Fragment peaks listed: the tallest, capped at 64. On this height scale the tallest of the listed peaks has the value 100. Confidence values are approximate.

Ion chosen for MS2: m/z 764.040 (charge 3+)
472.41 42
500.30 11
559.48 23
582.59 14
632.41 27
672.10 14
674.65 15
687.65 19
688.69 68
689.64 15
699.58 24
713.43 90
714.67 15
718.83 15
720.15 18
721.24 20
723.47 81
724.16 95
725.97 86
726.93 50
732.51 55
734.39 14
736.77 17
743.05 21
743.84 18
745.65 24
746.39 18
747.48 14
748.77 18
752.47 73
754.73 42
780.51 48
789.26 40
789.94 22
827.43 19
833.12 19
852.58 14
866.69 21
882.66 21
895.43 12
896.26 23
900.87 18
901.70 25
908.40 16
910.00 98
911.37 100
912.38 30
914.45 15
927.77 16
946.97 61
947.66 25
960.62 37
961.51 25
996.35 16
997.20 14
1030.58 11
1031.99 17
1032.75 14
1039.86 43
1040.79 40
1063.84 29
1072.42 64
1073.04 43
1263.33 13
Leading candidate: SNQHYYLEEVISNPGSPDIK (prob. 0.90)
Intensity explained: 27%
Cleavages seen: 7 of 19
Precursor neutral mass: 2289.098 Da
Annotation:
910.00	b(16)^2
713.43	y(7)
688.69	b(11)^2
1072.42	b(19)^2
732.51	b(12)^2
472.41	y(4)
789.26	b(13)^2
632.41	b(10)^2
559.48	y(5)
866.69	b(15)^2
827.43	y(8)
914.45	y(9)

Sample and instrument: The study covers Bathymodiolus thermophilus and Bathymodiolus azoricus. Experimental condition: material: gill tissue. Proteins were proteolysed with trypsin. Low-resolution MS/MS; allow 0.5 m/z on fragment masses.